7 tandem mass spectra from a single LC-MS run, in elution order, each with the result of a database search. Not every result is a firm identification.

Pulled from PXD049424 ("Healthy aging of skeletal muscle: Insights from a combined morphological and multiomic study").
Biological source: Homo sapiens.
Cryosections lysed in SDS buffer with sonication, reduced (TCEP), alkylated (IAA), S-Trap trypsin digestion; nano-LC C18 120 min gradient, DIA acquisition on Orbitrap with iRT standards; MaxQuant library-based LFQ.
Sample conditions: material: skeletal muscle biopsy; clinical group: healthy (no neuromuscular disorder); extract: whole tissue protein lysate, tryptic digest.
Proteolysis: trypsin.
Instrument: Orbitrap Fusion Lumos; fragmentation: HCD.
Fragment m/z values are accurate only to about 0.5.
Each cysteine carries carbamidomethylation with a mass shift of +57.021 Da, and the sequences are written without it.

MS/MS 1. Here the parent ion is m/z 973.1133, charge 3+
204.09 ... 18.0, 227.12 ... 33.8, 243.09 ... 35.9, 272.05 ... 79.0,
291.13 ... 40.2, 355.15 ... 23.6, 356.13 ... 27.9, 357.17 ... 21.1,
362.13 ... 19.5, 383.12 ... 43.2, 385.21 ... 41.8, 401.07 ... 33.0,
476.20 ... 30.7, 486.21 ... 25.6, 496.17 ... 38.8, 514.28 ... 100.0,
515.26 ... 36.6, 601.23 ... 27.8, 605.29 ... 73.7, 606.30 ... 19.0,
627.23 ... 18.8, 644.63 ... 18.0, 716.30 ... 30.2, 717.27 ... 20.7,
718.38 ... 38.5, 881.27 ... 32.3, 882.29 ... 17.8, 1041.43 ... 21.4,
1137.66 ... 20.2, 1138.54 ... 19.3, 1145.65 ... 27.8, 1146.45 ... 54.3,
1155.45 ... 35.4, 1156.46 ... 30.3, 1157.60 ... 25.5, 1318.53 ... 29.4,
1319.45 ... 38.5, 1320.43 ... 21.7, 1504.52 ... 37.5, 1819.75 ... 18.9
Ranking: {"SAILEIPSSTVEDAGQ[Deamidated]YNCYIENASGK": "65%", "SAILEIPSSTVEDAGQYN[Deamidated]CYIENASGK": "25%", "other": "10%"}
These differ only in where the modification sits.
What each peak is for the first candidate:
204.09 ... 18.0 "y2+", 227.12 ... 33.8 "?", 243.09 ... 35.9 "?", 272.05 ... 79.0 "b3+",
291.13 ... 40.2 "y3+", 355.15 ... 23.6 "?", 356.13 ... 27.9 "?", 357.17 ... 21.1 "?",
362.13 ... 19.5 "y4+", 383.12 ... 43.2 "?", 385.21 ... 41.8 "b4+", 401.07 ... 33.0 "?",
476.20 ... 30.7 "y5+", 486.21 ... 25.6 "a5+", 496.17 ... 38.8 "b5-H2O+", 514.28 ... 100.0 "b5+",
515.26 ... 36.6 "b5+ 13C", 601.23 ... 27.8 "?", 605.29 ... 73.7 "y6+", 606.30 ... 19.0 "y6+ 13C",
627.23 ... 18.8 "b6+", 644.63 ... 18.0 "?", 716.30 ... 30.2 "?", 717.27 ... 20.7 "?",
718.38 ... 38.5 "y7+", 881.27 ... 32.3 "y8+", 882.29 ... 17.8 "y8+ 13C", 1041.43 ... 21.4 "y9+",
1137.66 ... 20.2 "?", 1138.54 ... 19.3 "?", 1145.65 ... 27.8 "?", 1146.45 ... 54.3 "y21++",
1155.45 ... 35.4 "y10+", 1156.46 ... 30.3 "y10+ 13C", 1157.60 ... 25.5 "?", 1318.53 ... 29.4 "y11+",
1319.45 ... 38.5 "?", 1320.43 ... 21.7 "?", 1504.52 ... 37.5 "y13+", 1819.75 ... 18.9 "y16+"

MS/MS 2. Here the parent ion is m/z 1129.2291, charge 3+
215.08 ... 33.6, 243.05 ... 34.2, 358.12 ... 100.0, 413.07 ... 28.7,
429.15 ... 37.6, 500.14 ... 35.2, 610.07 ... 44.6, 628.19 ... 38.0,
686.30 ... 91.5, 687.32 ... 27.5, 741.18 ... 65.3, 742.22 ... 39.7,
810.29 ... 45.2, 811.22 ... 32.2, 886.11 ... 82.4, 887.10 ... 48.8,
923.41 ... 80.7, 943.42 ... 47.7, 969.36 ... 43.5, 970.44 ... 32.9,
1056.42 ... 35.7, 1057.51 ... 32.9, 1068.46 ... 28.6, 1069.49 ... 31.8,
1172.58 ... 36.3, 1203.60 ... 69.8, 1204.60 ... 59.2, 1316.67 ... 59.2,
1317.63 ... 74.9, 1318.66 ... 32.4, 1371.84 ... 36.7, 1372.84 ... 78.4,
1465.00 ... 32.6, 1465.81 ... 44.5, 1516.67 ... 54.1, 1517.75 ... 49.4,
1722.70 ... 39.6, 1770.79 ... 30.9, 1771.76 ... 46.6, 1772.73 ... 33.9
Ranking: {"IEDVWGENVALTWTPPKDDGN[Ammonia-loss]AAITGYTIQK": "35%", "other": "65%"}
What each peak is:
215.08 ... 33.6 "a2+", 243.05 ... 34.2 "b2+", 358.12 ... 100.0 "b3+", 413.07 ... 28.7 "?",
429.15 ... 37.6 "?", 500.14 ... 35.2 "?", 610.07 ... 44.6 "?", 628.19 ... 38.0 "?",
686.30 ... 91.5 "?", 687.32 ... 27.5 "?", 741.18 ... 65.3 "?", 742.22 ... 39.7 "?",
810.29 ... 45.2 "y7+", 811.22 ... 32.2 "?", 886.11 ... 82.4 "y17++", 887.10 ... 48.8 "?",
923.41 ... 80.7 "y8+", 943.42 ... 47.7 "b8+", 969.36 ... 43.5 "b17++", 970.44 ... 32.9 "?",
1056.42 ... 35.7 "?", 1057.51 ... 32.9 "?", 1068.46 ... 28.6 "?", 1069.49 ... 31.8 "?",
1172.58 ... 36.3 "y22++", 1203.60 ... 69.8 "?", 1204.60 ... 59.2 "?", 1316.67 ... 59.2 "?",
1317.63 ... 74.9 "?", 1318.66 ... 32.4 "?", 1371.84 ... 36.7 "y26++", 1372.84 ... 78.4 "?",
1465.00 ... 32.6 "y27++", 1465.81 ... 44.5 "?", 1516.67 ... 54.1 "?", 1517.75 ... 49.4 "?",
1722.70 ... 39.6 "?", 1770.79 ... 30.9 "?", 1771.76 ... 46.6 "y17+", 1772.73 ... 33.9 "y17+ 13C"

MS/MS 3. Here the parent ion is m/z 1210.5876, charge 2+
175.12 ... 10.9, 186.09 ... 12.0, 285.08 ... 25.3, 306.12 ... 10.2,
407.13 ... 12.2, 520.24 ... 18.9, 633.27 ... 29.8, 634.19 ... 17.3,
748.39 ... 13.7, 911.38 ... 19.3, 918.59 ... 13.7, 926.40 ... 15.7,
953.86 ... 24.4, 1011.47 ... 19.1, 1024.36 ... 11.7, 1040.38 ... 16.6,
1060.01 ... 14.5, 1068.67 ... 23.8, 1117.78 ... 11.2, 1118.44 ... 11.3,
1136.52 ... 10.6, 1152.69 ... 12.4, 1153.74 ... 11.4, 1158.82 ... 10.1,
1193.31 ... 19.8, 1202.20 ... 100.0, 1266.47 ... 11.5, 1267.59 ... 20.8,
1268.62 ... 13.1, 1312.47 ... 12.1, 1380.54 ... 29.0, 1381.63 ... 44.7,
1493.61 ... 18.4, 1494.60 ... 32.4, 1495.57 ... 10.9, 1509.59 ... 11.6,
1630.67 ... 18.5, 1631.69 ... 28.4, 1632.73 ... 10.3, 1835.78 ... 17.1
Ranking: {"NAVNDAGFHLNN[Deamidated]QLYDIITMR": "90%", "NAVNDAGFHLN[Deamidated]NQLYDIITMR": "5%"}
These differ only in where the modification sits.
Precursor mass error: +0.7 ppm
Stretches of unproven order: N1-A2, N4-D5, G7-F8
What each peak is for the first candidate:
175.12 ... 10.9 "y1+", 186.09 ... 12.0 "b2+", 285.08 ... 25.3 "b3+", 306.12 ... 10.2 "y2+",
407.13 ... 12.2 "y3+", 520.24 ... 18.9 "y4+", 633.27 ... 29.8 "y5+", 634.19 ... 17.3 "?",
748.39 ... 13.7 "y6+", 911.38 ... 19.3 "y7+", 918.59 ... 13.7 "y15++", 926.40 ... 15.7 "b9+",
953.86 ... 24.4 "y16++", 1011.47 ... 19.1 "y17++ or a10+", 1024.36 ... 11.7 "y8+", 1040.38 ... 16.6 "?",
1060.01 ... 14.5 "?", 1068.67 ... 23.8 "y18++", 1117.78 ... 11.2 "?", 1118.44 ... 11.3 "?",
1136.52 ... 10.6 "b11-NH3+", 1152.69 ... 12.4 "y9+", 1153.74 ... 11.4 "y9+ 13C", 1158.82 ... 10.1 "?",
1193.31 ... 19.8 "?", 1202.20 ... 100.0 "?", 1266.47 ... 11.5 "?", 1267.59 ... 20.8 "y10+",
1268.62 ... 13.1 "y10+ 13C", 1312.47 ... 12.1 "?", 1380.54 ... 29.0 "?", 1381.63 ... 44.7 "y11+",
1493.61 ... 18.4 "?", 1494.60 ... 32.4 "y12+", 1495.57 ... 10.9 "y12+ 13C", 1509.59 ... 11.6 "b14+",
1630.67 ... 18.5 "?", 1631.69 ... 28.4 "y13+", 1632.73 ... 10.3 "y13+ 13C", 1835.78 ... 17.1 "y15+"

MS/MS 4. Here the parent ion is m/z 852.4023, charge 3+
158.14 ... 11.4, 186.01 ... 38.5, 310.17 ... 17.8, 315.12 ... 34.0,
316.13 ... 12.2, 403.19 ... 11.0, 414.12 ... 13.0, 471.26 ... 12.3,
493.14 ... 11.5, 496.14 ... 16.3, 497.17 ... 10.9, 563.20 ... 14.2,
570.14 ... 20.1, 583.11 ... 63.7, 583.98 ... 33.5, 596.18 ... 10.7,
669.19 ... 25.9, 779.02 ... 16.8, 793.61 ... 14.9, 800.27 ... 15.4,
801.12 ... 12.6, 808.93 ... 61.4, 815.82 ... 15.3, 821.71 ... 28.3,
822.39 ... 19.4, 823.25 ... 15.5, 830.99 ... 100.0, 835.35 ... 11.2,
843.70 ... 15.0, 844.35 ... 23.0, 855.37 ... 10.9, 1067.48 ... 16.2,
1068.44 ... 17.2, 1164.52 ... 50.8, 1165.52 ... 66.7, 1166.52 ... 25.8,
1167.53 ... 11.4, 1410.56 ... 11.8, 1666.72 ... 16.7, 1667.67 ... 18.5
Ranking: no peptide assigned

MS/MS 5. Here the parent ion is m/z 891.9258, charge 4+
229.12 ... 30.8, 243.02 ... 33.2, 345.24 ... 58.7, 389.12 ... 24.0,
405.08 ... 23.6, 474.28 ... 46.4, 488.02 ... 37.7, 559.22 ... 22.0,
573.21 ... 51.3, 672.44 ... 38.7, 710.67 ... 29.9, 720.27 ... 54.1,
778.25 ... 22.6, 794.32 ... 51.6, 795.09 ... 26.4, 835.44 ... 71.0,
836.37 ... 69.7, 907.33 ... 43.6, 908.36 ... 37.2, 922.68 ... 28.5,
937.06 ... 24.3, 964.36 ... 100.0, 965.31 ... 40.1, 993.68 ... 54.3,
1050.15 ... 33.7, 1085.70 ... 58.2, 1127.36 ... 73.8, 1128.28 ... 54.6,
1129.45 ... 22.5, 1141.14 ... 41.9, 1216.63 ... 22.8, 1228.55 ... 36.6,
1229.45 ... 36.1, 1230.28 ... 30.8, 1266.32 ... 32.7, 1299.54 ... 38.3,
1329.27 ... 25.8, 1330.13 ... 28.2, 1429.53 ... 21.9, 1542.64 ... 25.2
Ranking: {"IEFEQFLPMMQAISNNKDQATYEDFVEGLR picked at isotope +1": "70%", "IEFEQ[Deamidated]FLPMMQAISNNKDQATYEDFVEGLR": "10%", "other": "20%"}
What each peak is for the first candidate:
229.12 ... 30.8 "?", 243.02 ... 33.2 "b2+", 345.24 ... 58.7 "y3+", 389.12 ... 24.0 "?",
405.08 ... 23.6 "?", 474.28 ... 46.4 "y4+", 488.02 ... 37.7 "?", 559.22 ... 22.0 "?",
573.21 ... 51.3 "y5+", 672.44 ... 38.7 "?", 710.67 ... 29.9 "?", 720.27 ... 54.1 "y6+",
778.25 ... 22.6 "?", 794.32 ... 51.6 "b6+", 795.09 ... 26.4 "?", 835.44 ... 71.0 "y7+",
836.37 ... 69.7 "?", 907.33 ... 43.6 "b7+", 908.36 ... 37.2 "?", 922.68 ... 28.5 "?",
937.06 ... 24.3 "?", 964.36 ... 100.0 "y8+", 965.31 ... 40.1 "y8+ 13C", 993.68 ... 54.3 "y17++",
1050.15 ... 33.7 "y18++", 1085.70 ... 58.2 "y19++", 1127.36 ... 73.8 "y9+", 1128.28 ... 54.6 "y9+ 13C",
1129.45 ... 22.5 "?", 1141.14 ... 41.9 "?", 1216.63 ... 22.8 "?", 1228.55 ... 36.6 "y10+",
1229.45 ... 36.1 "?", 1230.28 ... 30.8 "?", 1266.32 ... 32.7 "b10+", 1299.54 ... 38.3 "y11+",
1329.27 ... 25.8 "y23++", 1330.13 ... 28.2 "?", 1429.53 ... 21.9 "?", 1542.64 ... 25.2 "y13+"

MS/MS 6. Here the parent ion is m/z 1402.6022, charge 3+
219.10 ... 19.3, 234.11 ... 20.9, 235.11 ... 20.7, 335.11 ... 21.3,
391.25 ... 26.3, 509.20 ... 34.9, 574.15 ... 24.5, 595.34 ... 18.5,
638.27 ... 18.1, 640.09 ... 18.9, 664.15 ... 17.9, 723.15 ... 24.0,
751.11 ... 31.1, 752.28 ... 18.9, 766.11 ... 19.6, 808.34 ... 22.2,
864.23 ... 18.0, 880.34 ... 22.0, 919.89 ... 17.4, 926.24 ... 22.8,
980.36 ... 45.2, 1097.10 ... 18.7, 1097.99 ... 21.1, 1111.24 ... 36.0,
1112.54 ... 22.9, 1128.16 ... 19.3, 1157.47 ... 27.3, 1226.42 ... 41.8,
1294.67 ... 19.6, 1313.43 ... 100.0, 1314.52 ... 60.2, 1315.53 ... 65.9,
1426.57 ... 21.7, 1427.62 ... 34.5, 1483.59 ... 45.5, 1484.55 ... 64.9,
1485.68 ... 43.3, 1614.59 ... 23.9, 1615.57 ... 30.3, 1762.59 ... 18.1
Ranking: {"FASMSAQSMSSMQESFVEMSSSSFMGISN[Deamidated]MTQLESSTSK": "55%", "FASMSAQSMSSMQESFVEMSSSSFMGISNMTQ[Deamidated]LESSTSK": "35%", "other": "10%"}
These differ only in where the modification sits.
What each peak is for the first candidate:
219.10 ... 19.3 "b2+ or b4++", 234.11 ... 20.9 "y2+", 235.11 ... 20.7 "?", 335.11 ... 21.3 "y3+",
391.25 ... 26.3 "?", 509.20 ... 34.9 "y5+", 574.15 ... 24.5 "?", 595.34 ... 18.5 "?",
638.27 ... 18.1 "y6+", 640.09 ... 18.9 "?", 664.15 ... 17.9 "?", 723.15 ... 24.0 "b7+",
751.11 ... 31.1 "y7+", 752.28 ... 18.9 "y7+ 13C", 766.11 ... 19.6 "?", 808.34 ... 22.2 "y15++",
864.23 ... 18.0 "?", 880.34 ... 22.0 "?", 919.89 ... 17.4 "?", 926.24 ... 22.8 "?",
980.36 ... 45.2 "y9+", 1097.10 ... 18.7 "?", 1097.99 ... 21.1 "?", 1111.24 ... 36.0 "y10+",
1112.54 ... 22.9 "?", 1128.16 ... 19.3 "?", 1157.47 ... 27.3 "?", 1226.42 ... 41.8 "y11+",
1294.67 ... 19.6 "?", 1313.43 ... 100.0 "y12+", 1314.52 ... 60.2 "y12+ 13C", 1315.53 ... 65.9 "?",
1426.57 ... 21.7 "y13+", 1427.62 ... 34.5 "?", 1483.59 ... 45.5 "y14+", 1484.55 ... 64.9 "?",
1485.68 ... 43.3 "?", 1614.59 ... 23.9 "y15+", 1615.57 ... 30.3 "?", 1762.59 ... 18.1 "?"

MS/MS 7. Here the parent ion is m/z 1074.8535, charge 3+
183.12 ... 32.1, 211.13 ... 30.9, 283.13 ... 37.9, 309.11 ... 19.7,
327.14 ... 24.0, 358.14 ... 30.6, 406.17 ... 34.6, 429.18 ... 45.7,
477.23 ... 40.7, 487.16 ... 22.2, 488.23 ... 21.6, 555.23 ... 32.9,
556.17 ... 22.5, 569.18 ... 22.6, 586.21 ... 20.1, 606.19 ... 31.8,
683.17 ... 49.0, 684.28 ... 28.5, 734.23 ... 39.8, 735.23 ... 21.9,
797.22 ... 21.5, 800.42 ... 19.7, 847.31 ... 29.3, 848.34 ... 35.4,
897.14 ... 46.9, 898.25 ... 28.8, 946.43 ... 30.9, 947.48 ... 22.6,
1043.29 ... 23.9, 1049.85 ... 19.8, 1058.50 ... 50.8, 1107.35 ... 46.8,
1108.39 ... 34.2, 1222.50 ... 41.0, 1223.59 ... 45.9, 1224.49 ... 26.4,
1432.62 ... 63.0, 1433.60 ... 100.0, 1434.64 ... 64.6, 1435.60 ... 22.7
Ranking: {"M[Oxidation]YPTDDSAPLPAGTLDQPLFEVIQEAMQK picked at isotope +1": "80%", "other": "20%"}
What each peak is:
183.12 ... 32.1 "?", 211.13 ... 30.9 "?", 283.13 ... 37.9 "a2+", 309.11 ... 19.7 "?",
327.14 ... 24.0 "?", 358.14 ... 30.6 "?", 406.17 ... 34.6 "y3+", 429.18 ... 45.7 "?",
477.23 ... 40.7 "y4+", 487.16 ... 22.2 "?", 488.23 ... 21.6 "?", 555.23 ... 32.9 "?",
556.17 ... 22.5 "?", 569.18 ... 22.6 "?", 586.21 ... 20.1 "?", 606.19 ... 31.8 "y5+",
683.17 ... 49.0 "?", 684.28 ... 28.5 "?", 734.23 ... 39.8 "y6+", 735.23 ... 21.9 "y6+ 13C",
797.22 ... 21.5 "?", 800.42 ... 19.7 "?", 847.31 ... 29.3 "y7+", 848.34 ... 35.4 "?",
897.14 ... 46.9 "b8+", 898.25 ... 28.8 "b8+ 13C", 946.43 ... 30.9 "y8+", 947.48 ... 22.6 "y8+ 13C",
1043.29 ... 23.9 "?", 1049.85 ... 19.8 "?", 1058.50 ... 50.8 "y19++", 1107.35 ... 46.8 "b10+",
1108.39 ... 34.2 "b10+ 13C", 1222.50 ... 41.0 "y10+", 1223.59 ... 45.9 "?", 1224.49 ... 26.4 "?",
1432.62 ... 63.0 "y12+", 1433.60 ... 100.0 "b14+", 1434.64 ... 64.6 "b14+ 13C", 1435.60 ... 22.7 "?"